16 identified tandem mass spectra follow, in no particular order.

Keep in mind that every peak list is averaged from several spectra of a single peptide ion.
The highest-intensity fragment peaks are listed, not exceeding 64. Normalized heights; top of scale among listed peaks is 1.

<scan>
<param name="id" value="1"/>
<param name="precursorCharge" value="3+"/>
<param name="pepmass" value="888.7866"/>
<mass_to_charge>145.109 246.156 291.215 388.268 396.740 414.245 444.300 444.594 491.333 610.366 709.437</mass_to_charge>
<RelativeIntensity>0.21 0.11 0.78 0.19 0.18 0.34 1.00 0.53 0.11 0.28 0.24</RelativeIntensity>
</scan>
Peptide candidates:
  (+144.10)-TPAPVVTEASSEESGNTATAESIK(+144.10) | good, 90%
Modifications: an iTRAQ 4-plex tag on the N-terminus and an iTRAQ 4-plex tag on K24; Backbone bonds with an ion: 7 of 23; Order not fixed by the main ion series: P2-A3, P4-V5, T7-A18, T19-E21, S22-I23
Annotation: 291.215 = y1; 491.333 = y3; 396.740 = y6²⁺; 246.156 = b1; 414.245 = b3; 610.366 = b5; 709.437 = b6; 145.109 = cleaved tag

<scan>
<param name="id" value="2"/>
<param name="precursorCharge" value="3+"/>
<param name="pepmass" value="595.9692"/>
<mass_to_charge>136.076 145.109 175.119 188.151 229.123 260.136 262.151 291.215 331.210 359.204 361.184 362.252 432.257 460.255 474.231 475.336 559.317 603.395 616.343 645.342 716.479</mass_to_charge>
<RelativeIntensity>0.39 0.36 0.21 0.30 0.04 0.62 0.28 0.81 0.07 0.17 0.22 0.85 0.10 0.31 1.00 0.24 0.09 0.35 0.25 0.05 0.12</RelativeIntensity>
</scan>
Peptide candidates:
  (+144.10)-SEVVGYMGDDNLAK(+144.10) | firm, 99%
Modifications: an iTRAQ 4-plex tag on the N-terminus and an iTRAQ 4-plex tag on K14; Backbone bonds with an ion: 7 of 13; Order not fixed by the main ion series: S1-E2, Y6-N11
Annotation: 291.215 = y1; 362.252 = y2; 475.336 = y3; 361.184 = b2; 460.255 = b3; 559.317 = b4; 616.343 = b5; 432.257 = a3; 229.123 = int. EV; 136.076 = imm(Y); 145.109 = cleaved tag

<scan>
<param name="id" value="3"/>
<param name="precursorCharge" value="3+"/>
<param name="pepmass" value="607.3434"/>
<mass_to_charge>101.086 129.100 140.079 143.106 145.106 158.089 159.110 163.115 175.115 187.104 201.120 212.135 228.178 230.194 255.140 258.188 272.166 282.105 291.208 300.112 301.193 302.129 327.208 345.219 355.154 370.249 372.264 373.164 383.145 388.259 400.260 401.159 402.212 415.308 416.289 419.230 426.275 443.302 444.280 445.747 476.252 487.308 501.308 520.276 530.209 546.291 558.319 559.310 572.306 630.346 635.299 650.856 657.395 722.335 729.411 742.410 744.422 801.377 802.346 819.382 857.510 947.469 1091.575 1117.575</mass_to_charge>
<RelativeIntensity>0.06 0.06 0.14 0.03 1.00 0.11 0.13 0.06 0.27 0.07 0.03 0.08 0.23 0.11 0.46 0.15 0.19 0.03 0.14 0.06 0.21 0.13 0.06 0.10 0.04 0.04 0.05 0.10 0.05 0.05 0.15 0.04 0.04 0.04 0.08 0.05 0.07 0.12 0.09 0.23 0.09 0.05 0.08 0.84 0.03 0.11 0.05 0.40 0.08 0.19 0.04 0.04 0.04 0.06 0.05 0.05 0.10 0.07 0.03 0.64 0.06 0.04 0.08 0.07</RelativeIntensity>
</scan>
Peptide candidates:
  (+144.10)-ISVDAVK(+144.10)PSDTFPR | firm, 99%
Modifications: an iTRAQ 4-plex tag on the N-terminus and an iTRAQ 4-plex tag on K7; Backbone bonds with an ion: 13 of 13; Order not fixed by the main ion series: none
Annotation: 175.115 = y1; 272.166 = y2; 419.230 = y3; 520.276 = y4; 635.299 = y5; 722.335 = y6; 819.382 = y7; 1091.575 = y8; 546.291 = y8²⁺; 258.188 = b1; 345.219 = b2; 444.280 = b3; 559.310 = b4; 630.346 = b5; 729.411 = b6; 501.308 = b7²⁺; 650.856 = b10²⁺; 158.089 = y1-NH3; 255.140 = y2-NH3; 801.377 = y7-H2O; 327.208 = b2-H2O; 426.275 = b3-H2O; 230.194 = a1; 416.289 = a3; 159.110 = int. SV-CO; 187.104 = int. SV; 282.105 = int. PSD-H2O; 300.112 = int. PSD; 302.129 = int. SVD; 370.249 = int. K(+144.10)P; 372.264 = int. VK(+144.10); 373.164 = int. SVDA; 401.159 = int. PSDT; 443.302 = int. AVK(+144.10); 558.319 = int. DAVK(+144.10); 572.306 = int. K(+144.10)PSD; 145.106 = cleaved tag

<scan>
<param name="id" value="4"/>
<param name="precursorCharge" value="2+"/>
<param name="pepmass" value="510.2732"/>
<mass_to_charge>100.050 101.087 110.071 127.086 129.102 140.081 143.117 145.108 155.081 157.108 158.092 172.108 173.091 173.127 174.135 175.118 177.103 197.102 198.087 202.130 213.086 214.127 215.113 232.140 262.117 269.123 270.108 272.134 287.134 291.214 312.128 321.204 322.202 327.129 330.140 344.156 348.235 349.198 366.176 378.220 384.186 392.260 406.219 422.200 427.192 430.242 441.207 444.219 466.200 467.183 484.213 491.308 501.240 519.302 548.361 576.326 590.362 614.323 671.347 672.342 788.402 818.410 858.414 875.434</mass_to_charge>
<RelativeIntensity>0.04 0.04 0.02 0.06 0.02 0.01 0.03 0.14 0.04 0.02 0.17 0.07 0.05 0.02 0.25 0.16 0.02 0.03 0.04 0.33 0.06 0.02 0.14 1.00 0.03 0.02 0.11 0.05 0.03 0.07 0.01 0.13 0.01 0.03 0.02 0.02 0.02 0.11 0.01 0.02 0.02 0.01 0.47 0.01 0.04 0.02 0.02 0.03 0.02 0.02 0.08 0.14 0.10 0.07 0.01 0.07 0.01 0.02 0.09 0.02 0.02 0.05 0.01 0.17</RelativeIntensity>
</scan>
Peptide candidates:
  (+144.10)-GFGIGPDGR | firm, 99%
Modifications: an iTRAQ 4-plex tag on the N-terminus; Backbone bonds with an ion: 7 of 8; Order not fixed by the main ion series: P6-D7
Annotation: 175.118 = y1; 232.140 = y2; 444.219 = y4; 501.240 = y5; 614.323 = y6; 671.347 = y7; 818.410 = y8; 202.130 = b1; 349.198 = b2; 406.219 = b3; 519.302 = b4; 576.326 = b5; 788.402 = b7; 157.108 = y1-H2O; 158.092 = y1-NH3; 214.127 = y2-H2O; 215.113 = y2-NH3; 330.140 = y3-NH3; 427.192 = y4-NH3; 484.213 = y5-NH3; 174.135 = a1; 321.204 = a2; 378.220 = a3; 491.308 = a4; 127.086 = int. GP-CO; 155.081 = int. GP; 213.086 = int. PD; 270.108 = int. GPD; 327.129 = int. GPDG; 145.108 = cleaved tag; 322.202 = a2+i; 672.342 = y7+i

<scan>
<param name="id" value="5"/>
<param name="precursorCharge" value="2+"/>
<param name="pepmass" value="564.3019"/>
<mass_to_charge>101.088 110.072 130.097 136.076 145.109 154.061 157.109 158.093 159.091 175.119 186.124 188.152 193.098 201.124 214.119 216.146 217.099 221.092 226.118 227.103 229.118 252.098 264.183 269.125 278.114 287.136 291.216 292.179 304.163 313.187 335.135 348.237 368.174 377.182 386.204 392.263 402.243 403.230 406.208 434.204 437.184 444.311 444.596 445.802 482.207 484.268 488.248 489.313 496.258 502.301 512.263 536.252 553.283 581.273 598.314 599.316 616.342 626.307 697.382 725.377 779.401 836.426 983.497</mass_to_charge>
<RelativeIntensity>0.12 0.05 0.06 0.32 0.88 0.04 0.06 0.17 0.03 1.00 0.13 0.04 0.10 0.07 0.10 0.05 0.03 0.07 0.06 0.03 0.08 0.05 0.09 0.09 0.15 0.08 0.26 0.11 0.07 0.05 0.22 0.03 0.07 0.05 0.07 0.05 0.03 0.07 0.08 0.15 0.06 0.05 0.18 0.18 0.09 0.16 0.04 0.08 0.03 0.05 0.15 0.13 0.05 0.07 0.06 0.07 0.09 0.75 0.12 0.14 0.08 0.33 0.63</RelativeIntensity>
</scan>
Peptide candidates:
  (+144.10)-FGYNVVER | firm, 99%
Modifications: an iTRAQ 4-plex tag on the N-terminus; Backbone bonds with an ion: 7 of 7; Order not fixed by the main ion series: none
Annotation: 175.119 = y1; 304.163 = y2; 403.230 = y3; 502.301 = y4; 616.342 = y5; 779.401 = y6; 836.426 = y7; 292.179 = b1; 512.263 = b3; 626.307 = b4; 725.377 = b5; 157.109 = y1-H2O; 158.093 = y1-NH3; 287.136 = y2-NH3; 386.204 = y3-NH3; 599.316 = y5-NH3; 264.183 = a1; 484.268 = a3; 598.314 = a4; 697.382 = a5; 186.124 = int. NV-CO; 193.098 = int. GY-CO; 201.124 = int. VE-CO; 214.119 = int. NV; 221.092 = int. GY; 229.118 = int. VE; 278.114 = int. YN; 313.187 = int. NVV; 335.135 = int. GYN; 377.182 = int. YNV; 434.204 = int. GYNV; 136.076 = imm(Y); 145.109 = cleaved tag

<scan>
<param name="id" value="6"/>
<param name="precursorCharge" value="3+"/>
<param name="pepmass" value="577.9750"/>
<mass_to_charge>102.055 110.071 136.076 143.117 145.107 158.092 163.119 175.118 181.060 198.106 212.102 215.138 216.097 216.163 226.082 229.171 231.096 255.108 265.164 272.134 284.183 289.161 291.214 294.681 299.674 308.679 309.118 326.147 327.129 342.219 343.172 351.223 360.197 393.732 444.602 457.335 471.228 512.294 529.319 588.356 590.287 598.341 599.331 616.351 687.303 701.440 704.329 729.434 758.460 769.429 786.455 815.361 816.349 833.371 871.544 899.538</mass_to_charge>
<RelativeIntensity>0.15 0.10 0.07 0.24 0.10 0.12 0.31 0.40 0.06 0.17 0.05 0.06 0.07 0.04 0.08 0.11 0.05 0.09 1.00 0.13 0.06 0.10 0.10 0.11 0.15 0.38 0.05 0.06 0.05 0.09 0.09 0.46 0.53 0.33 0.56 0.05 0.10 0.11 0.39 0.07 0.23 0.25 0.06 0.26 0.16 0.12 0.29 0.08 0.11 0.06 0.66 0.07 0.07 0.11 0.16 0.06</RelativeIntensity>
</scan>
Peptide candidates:
  (+144.10)-RLDSIGLENTEANR | firm, 99%
Modifications: an iTRAQ 4-plex tag on the N-terminus; Backbone bonds with an ion: 10 of 13; Order not fixed by the main ion series: R1-D3, T10-E11
Annotation: 175.118 = y1; 289.161 = y2; 360.197 = y3; 590.287 = y5; 704.329 = y6; 833.371 = y7; 529.319 = b3; 265.164 = b3²⁺; 616.351 = b4; 308.679 = b4²⁺; 729.434 = b5; 786.455 = b6; 393.732 = b6²⁺; 899.538 = b7; 158.092 = y1-NH3; 272.134 = y2-NH3; 343.172 = y3-NH3; 471.228 = y4-H2O; 687.303 = y6-NH3; 815.361 = y7-H2O; 816.349 = y7-NH3; 512.294 = b3-NH3; 598.341 = b4-H2O; 299.674 = b4-H2O²⁺; 769.429 = b6-NH3; 588.356 = a4; 701.440 = a5; 758.460 = a6; 871.544 = a7; 216.097 = int. NT; 231.096 = int. TE; 102.055 = imm(E); 145.107 = cleaved tag

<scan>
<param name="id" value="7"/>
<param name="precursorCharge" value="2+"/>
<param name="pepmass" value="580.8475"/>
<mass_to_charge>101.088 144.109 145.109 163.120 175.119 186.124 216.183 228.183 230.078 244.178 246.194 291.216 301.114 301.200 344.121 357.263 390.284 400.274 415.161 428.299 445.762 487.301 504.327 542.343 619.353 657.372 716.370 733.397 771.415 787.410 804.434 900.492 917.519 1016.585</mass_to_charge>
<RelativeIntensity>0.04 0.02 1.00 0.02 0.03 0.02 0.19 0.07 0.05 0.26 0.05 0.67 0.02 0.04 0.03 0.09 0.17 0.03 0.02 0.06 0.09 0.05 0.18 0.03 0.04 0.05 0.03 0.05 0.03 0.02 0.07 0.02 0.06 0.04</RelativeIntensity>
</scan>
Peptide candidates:
  (+144.10)-VLANDNVK(+144.10) | firm, 99%
Modifications: an iTRAQ 4-plex tag on the N-terminus and an iTRAQ 4-plex tag on K8; Backbone bonds with an ion: 7 of 7; Order not fixed by the main ion series: none
Annotation: 291.216 = y1; 390.284 = y2; 504.327 = y3; 619.353 = y4; 733.397 = y5; 804.434 = y6; 917.519 = y7; 244.178 = b1; 357.263 = b2; 428.299 = b3; 542.343 = b4; 657.372 = b5; 771.415 = b6; 487.301 = y3-NH3; 716.370 = y5-NH3; 787.410 = y6-NH3; 900.492 = y7-NH3; 216.183 = a1; 230.078 = int. ND; 301.114 = int. AND; 344.121 = int. NDN; 415.161 = int. ANDN; 145.109 = cleaved tag

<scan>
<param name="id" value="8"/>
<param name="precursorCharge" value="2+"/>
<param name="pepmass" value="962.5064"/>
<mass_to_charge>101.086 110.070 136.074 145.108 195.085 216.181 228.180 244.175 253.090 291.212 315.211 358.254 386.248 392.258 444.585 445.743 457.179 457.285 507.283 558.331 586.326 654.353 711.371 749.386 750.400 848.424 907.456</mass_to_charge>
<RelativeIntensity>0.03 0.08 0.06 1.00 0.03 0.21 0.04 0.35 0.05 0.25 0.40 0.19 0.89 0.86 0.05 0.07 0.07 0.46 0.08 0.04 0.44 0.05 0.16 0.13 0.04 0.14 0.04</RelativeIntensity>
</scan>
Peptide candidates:
  (+144.10)-VAAAEYIVDHGFDTK(+144.10) | firm, 99%
Modifications: an iTRAQ 4-plex tag on the N-terminus and an iTRAQ 4-plex tag on K15; Backbone bonds with an ion: 12 of 14; Order not fixed by the main ion series: I7-D9
Annotation: 291.212 = y1; 392.258 = y2; 507.283 = y3; 654.353 = y4; 711.371 = y5; 848.424 = y6; 244.175 = b1; 315.211 = b2; 386.248 = b3; 457.285 = b4; 586.326 = b5; 749.386 = b6; 216.181 = a1; 358.254 = a3; 558.331 = a5; 195.085 = int. HG; 253.090 = int. DH; 457.179 = int. DHGF; 110.070 = imm(H); 136.074 = imm(Y); 145.108 = cleaved tag; 750.400 = b6+i

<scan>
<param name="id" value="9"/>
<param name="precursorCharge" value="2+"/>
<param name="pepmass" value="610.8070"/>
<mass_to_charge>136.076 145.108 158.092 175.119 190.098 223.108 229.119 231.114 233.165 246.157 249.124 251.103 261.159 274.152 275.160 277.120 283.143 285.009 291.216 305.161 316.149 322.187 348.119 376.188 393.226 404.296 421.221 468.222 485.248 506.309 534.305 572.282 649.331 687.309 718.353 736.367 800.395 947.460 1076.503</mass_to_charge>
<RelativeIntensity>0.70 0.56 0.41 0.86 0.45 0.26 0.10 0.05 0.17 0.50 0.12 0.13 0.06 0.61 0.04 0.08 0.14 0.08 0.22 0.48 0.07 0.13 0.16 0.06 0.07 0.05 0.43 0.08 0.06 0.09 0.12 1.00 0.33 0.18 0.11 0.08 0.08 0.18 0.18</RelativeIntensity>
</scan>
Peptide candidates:
  (+144.10)-EFIDSYFR | firm, 99%
Modifications: an iTRAQ 4-plex tag on the N-terminus; Backbone bonds with an ion: 7 of 7; Order not fixed by the main ion series: none
Annotation: 175.119 = y1; 322.187 = y2; 485.248 = y3; 572.282 = y4; 687.309 = y5; 800.395 = y6; 947.460 = y7; 274.152 = b1; 421.221 = b2; 534.305 = b3; 649.331 = b4; 736.367 = b5; 158.092 = y1-NH3; 305.161 = y2-NH3; 468.222 = y3-NH3; 718.353 = b5-H2O; 246.157 = a1; 393.226 = a2; 506.309 = a3; 223.108 = int. SY-CO; 229.119 = int. ID; 233.165 = int. FI-CO; 251.103 = int. SY; 261.159 = int. FI; 316.149 = int. IDS; 376.188 = int. FID; 136.076 = imm(Y); 145.108 = cleaved tag; 275.160 = b1+i

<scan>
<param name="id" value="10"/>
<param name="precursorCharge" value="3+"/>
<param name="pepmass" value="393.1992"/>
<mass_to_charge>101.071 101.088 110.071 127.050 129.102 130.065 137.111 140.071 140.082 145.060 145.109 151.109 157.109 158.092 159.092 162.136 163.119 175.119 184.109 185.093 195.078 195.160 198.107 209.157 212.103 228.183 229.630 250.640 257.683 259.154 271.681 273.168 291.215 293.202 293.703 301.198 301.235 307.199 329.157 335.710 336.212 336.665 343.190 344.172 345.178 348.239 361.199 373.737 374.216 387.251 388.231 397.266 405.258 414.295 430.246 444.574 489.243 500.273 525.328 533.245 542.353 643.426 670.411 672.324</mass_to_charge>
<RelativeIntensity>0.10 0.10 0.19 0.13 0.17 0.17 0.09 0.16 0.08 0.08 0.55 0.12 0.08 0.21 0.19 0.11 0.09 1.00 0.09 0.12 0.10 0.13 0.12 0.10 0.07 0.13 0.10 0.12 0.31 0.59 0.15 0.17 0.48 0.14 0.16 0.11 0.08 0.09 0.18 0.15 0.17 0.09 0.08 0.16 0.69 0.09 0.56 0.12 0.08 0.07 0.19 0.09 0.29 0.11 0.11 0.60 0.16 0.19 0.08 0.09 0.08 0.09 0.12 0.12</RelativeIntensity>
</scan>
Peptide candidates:
  (+144.10)-QTDGDRWR | firm, 99%
Modifications: an iTRAQ 4-plex tag on the N-terminus; Backbone bonds with an ion: 6 of 7; Order not fixed by the main ion series: G4-D5
Annotation: 175.119 = y1; 361.199 = y2; 259.154 = y3²⁺; 345.178 = y5²⁺; 273.168 = b1; 374.216 = b2; 489.243 = b3; 157.109 = y1-H2O; 158.092 = y1-NH3; 343.190 = y2-H2O; 344.172 = y2-NH3; 500.273 = y3-NH3; 250.640 = y3-NH3²⁺; 672.324 = y5-NH3; 336.665 = y5-NH3²⁺; 329.157 = int. GDR; 101.071 = imm(Q); 159.092 = imm(W); 145.109 = cleaved tag

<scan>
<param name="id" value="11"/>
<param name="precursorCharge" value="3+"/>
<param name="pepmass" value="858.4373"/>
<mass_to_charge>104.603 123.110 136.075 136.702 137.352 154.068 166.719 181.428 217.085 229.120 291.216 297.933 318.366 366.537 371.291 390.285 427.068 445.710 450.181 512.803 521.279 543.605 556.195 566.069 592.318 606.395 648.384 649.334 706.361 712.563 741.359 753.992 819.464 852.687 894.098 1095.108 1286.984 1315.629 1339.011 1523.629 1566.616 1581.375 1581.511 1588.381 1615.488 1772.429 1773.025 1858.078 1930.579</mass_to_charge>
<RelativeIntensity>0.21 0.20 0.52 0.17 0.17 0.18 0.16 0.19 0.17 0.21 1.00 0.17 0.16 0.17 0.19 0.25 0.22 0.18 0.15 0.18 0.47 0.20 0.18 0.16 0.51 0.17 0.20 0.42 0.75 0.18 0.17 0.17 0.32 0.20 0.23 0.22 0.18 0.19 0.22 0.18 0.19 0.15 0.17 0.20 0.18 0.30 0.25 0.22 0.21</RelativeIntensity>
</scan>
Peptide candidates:
  (+144.10)-VNYANISTNNYALDEVEEVK(+144.10) | good, 90%
Modifications: an iTRAQ 4-plex tag on the N-terminus and an iTRAQ 4-plex tag on K20; Backbone bonds with an ion: 7 of 19; Order not fixed by the main ion series: V1-Y3, S7-V16
Annotation: 291.216 = y1; 390.285 = y2; 648.384 = y4; 521.279 = b3; 592.318 = b4; 706.361 = b5; 819.464 = b6; 136.075 = imm(Y)

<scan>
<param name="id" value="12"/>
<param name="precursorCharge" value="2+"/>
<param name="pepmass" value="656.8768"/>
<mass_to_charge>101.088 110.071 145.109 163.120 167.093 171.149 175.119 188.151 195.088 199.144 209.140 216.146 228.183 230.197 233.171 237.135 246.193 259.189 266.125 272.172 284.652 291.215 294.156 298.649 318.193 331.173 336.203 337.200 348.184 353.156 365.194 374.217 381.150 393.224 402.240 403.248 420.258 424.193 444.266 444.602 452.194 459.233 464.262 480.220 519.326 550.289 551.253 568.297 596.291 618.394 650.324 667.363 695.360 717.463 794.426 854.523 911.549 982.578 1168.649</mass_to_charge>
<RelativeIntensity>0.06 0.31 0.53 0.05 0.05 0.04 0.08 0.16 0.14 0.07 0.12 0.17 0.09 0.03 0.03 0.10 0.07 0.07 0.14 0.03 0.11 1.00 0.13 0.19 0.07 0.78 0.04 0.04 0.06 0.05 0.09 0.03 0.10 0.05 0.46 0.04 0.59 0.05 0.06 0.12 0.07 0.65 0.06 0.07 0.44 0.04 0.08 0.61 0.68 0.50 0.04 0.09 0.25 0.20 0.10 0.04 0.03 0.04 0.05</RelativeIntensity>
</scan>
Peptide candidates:
  (+144.10)-ADAGHVVVEK(+144.10) | firm, 99%
Modifications: an iTRAQ 4-plex tag on the N-terminus and an iTRAQ 4-plex tag on K10; Backbone bonds with an ion: 9 of 9; Order not fixed by the main ion series: none
Annotation: 291.215 = y1; 420.258 = y2; 519.326 = y3; 618.394 = y4; 717.463 = y5; 854.523 = y6; 911.549 = y7; 982.578 = y8; 216.146 = b1; 331.173 = b2; 459.233 = b4; 596.291 = b5; 298.649 = b5²⁺; 695.360 = b6; 348.184 = b6²⁺; 794.426 = b7; 188.151 = a1; 374.217 = a3; 568.297 = a5; 667.363 = a6; 167.093 = int. GH-CO; 171.149 = int. VV-CO; 195.088 = int. GH; 199.144 = int. VV; 209.140 = int. HV-CO; 237.135 = int. HV; 266.125 = int. AGH; 294.156 = int. GHV; 336.203 = int. HVV; 365.194 = int. AGHV; 381.150 = int. DAGH; 393.224 = int. GHVV; 110.071 = imm(H); 145.109 = cleaved tag

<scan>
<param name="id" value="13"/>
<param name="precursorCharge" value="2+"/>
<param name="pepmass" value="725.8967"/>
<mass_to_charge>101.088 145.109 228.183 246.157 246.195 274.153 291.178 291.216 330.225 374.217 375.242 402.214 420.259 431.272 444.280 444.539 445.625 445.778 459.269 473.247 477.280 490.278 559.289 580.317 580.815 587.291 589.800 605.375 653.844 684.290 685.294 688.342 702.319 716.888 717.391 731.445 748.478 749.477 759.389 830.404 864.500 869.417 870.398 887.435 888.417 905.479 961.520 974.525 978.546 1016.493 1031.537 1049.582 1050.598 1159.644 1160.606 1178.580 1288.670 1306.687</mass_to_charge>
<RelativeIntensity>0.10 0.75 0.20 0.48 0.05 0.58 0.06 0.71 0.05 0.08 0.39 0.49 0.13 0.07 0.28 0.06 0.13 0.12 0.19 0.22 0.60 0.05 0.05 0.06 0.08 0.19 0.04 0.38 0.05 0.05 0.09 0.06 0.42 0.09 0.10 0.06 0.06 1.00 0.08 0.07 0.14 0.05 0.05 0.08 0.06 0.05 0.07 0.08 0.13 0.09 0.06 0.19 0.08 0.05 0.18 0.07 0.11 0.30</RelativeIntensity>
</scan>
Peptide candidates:
  (+144.10)-EQANDK(+144.10)GEK(+144.10) | firm, 99%
Modifications: an iTRAQ 4-plex tag on the N-terminus, an iTRAQ 4-plex tag on K6 and an iTRAQ 4-plex tag on K9; Backbone bonds with an ion: 8 of 8; Order not fixed by the main ion series: none
Annotation: 291.216 = y1; 420.259 = y2; 477.280 = y3; 749.477 = y4; 375.242 = y4²⁺; 864.500 = y5; 978.546 = y6; 1049.582 = y7; 274.153 = b1; 402.214 = b2; 473.247 = b3; 587.291 = b4; 702.319 = b5; 974.525 = b6; 1031.537 = b7; 459.269 = y3-H2O; 961.520 = y6-NH3; 1159.644 = y8-H2O; 580.317 = y8-H2O²⁺; 685.294 = b5-NH3; 246.157 = a1; 374.217 = a2; 559.289 = a4; 716.888 = precursor-H2O²⁺; 717.391 = precursor-NH3²⁺; 330.225 = int. K(+144.10)G; 145.109 = cleaved tag; 580.815 = y8-H2O²⁺+i; 1050.598 = y7+i

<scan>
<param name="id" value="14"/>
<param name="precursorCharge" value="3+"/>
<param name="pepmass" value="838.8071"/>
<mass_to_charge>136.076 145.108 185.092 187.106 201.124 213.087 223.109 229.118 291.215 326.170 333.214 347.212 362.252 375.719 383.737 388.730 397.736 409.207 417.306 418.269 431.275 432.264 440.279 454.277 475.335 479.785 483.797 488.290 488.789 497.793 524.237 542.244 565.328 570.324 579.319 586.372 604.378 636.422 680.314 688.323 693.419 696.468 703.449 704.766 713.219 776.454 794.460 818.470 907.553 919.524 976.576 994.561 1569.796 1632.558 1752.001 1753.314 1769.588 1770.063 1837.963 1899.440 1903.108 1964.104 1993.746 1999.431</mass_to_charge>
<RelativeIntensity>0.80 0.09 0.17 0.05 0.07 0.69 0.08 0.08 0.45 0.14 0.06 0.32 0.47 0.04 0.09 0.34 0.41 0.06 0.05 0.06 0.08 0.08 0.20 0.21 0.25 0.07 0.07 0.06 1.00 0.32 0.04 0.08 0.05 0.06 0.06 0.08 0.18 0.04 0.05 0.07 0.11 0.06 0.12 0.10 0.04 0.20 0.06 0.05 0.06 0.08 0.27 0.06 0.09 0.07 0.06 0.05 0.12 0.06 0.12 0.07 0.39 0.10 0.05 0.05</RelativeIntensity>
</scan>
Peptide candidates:
  (+144.10)-K(+144.10)FETLSYLPDLTDVELAK(+144.10) | firm, 99%
Modifications: an iTRAQ 4-plex tag on the N-terminus, an iTRAQ 4-plex tag on K1 and an iTRAQ 4-plex tag on K18; Backbone bonds with an ion: 13 of 17; Order not fixed by the main ion series: F2-E3, L8-L11
Annotation: 291.215 = y1; 362.252 = y2; 475.335 = y3; 604.378 = y4; 703.449 = y5; 818.470 = y6; 919.524 = y7; 417.306 = b1; 693.419 = b3; 347.212 = b3²⁺; 794.460 = b4; 397.736 = b4²⁺; 907.553 = b5; 454.277 = b5²⁺; 497.793 = b6²⁺; 579.319 = b7²⁺; 586.372 = y4-H2O; 776.454 = b4-H2O; 388.730 = b4-H2O²⁺; 976.576 = b6-H2O; 488.789 = b6-H2O²⁺; 570.324 = b7-H2O²⁺; 185.092 = int. PD-CO; 201.124 = int. LS; 213.087 = int. PD; 229.118 = int. DL; 326.170 = int. LPD; 542.244 = int. PDLTD; 136.076 = imm(Y); 145.108 = cleaved tag

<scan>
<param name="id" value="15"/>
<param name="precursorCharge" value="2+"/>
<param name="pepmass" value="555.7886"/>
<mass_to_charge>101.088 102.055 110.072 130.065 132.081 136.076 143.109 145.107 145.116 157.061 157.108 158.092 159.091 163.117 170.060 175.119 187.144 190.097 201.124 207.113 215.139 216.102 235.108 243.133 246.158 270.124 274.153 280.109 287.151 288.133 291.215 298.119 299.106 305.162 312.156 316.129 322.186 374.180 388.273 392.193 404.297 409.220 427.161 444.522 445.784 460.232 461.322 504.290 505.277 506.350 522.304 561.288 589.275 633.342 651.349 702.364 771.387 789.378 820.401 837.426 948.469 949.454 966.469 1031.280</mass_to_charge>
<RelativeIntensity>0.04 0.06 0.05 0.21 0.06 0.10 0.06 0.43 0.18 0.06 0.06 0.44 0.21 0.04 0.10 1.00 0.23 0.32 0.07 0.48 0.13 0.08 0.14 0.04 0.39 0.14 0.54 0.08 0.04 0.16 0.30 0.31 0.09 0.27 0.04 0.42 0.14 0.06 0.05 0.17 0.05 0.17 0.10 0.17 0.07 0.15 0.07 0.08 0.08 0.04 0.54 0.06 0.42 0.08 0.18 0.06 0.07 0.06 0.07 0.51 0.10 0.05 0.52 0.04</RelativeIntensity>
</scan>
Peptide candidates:
  (+144.10)-EWELSFR | firm, 99%
Modifications: an iTRAQ 4-plex tag on the N-terminus; Backbone bonds with an ion: 6 of 6; Order not fixed by the main ion series: none
Annotation: 175.119 = y1; 322.186 = y2; 409.220 = y3; 522.304 = y4; 651.349 = y5; 837.426 = y6; 274.153 = b1; 460.232 = b2; 589.275 = b3; 702.364 = b4; 157.108 = y1-H2O; 158.092 = y1-NH3; 305.162 = y2-NH3; 392.193 = y3-NH3; 504.290 = y4-H2O; 505.277 = y4-NH3; 633.342 = y5-H2O; 820.401 = y6-NH3; 771.387 = b5-H2O; 246.158 = a1; 201.124 = int. LS; 207.113 = int. SF-CO; 215.139 = int. EL-CO; 235.108 = int. SF; 243.133 = int. EL; 288.133 = int. WE-CO; 298.119 = int. WE-H2O; 316.129 = int. WE; 102.055 = imm(E); 159.091 = imm(W); 145.107 = cleaved tag

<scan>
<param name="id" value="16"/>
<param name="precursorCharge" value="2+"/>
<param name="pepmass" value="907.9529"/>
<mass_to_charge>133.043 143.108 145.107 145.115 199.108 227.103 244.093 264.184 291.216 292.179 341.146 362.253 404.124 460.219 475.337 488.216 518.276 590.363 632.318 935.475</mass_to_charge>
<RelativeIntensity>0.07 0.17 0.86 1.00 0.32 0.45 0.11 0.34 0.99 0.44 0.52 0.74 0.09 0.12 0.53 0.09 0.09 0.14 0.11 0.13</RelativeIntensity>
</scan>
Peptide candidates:
  (+144.10)-FPENFTGC(+57.02)QDLAK(+144.10) | firm, 99%
Modifications: an iTRAQ 4-plex tag on the N-terminus, carbamidomethylation on C8 and an iTRAQ 4-plex tag on K13; Backbone bonds with an ion: 8 of 12; Order not fixed by the main ion series: P2-E3, F5-T6, G7-Q9
Annotation: 291.216 = y1; 362.253 = y2; 475.337 = y3; 590.363 = y4; 935.475 = y7; 292.179 = b1; 518.276 = b3; 632.318 = b4; 264.184 = a1; 199.108 = int. PE-CO; 227.103 = int. PE; 244.093 = int. EN; 341.146 = int. PEN; 404.124 = int. C(+57.02)QD; 488.216 = int. PENF; 133.043 = imm(C(cam)); 145.107 = cleaved tag

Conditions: Sample from Arabidopsis thaliana. Spectra were acquired by HCD fragmentation.